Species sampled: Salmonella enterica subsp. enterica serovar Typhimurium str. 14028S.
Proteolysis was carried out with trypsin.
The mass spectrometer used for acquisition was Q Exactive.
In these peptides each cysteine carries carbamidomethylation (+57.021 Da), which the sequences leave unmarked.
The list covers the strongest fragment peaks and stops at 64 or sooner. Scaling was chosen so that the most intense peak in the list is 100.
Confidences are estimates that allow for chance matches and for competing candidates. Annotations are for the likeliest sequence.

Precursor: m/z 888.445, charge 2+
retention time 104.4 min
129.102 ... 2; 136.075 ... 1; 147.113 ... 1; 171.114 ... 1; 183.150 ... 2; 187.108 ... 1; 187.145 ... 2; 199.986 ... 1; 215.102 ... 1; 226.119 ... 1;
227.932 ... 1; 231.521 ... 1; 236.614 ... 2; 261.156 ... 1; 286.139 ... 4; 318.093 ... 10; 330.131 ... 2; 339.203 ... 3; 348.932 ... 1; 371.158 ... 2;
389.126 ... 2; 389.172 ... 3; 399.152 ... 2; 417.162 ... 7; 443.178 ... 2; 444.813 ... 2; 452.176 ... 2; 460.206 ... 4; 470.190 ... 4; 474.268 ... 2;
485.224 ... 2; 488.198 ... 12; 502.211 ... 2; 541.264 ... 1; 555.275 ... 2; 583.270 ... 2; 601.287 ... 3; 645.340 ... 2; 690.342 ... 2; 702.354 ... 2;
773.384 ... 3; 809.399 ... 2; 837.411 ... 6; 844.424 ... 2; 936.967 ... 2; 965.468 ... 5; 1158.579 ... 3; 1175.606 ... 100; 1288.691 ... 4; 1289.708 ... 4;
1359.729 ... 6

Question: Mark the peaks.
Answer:
* 147.113 = y1
* 261.156 = y2
* 474.268 = y5
* 690.342 = y7
* 837.411 = y8
* 965.468 = y9
* 1175.606 = y11
* 1288.691 = y12
* 1359.729 = y13
* 318.093 = b3
* 417.162 = b4
* 488.198 = b5
* 601.287 = b6
* 129.102 = y1-H2O
* 1158.579 = y11-NH3
* 399.152 = b4-H2O
* 470.190 = b5-H2O
* 583.270 = b6-H2O
* 460.206 = a5
* 171.114 = VA internal
* 187.108 = DV-CO internal
* 215.102 = DV internal
* 286.139 = DVA internal
* 330.131 = DDV internal
* 339.203 = PLQ internal

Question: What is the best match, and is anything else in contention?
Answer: SDDVALPLQFTDAAANK
Confidence: 0.99
Competing matches: -

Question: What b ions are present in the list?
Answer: b3, b4, b5 and b6.

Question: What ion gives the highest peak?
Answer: m/z 1175.606 corresponds to y11, i.e. the last 11 residues (PLQFTDAAANK), charge 1+.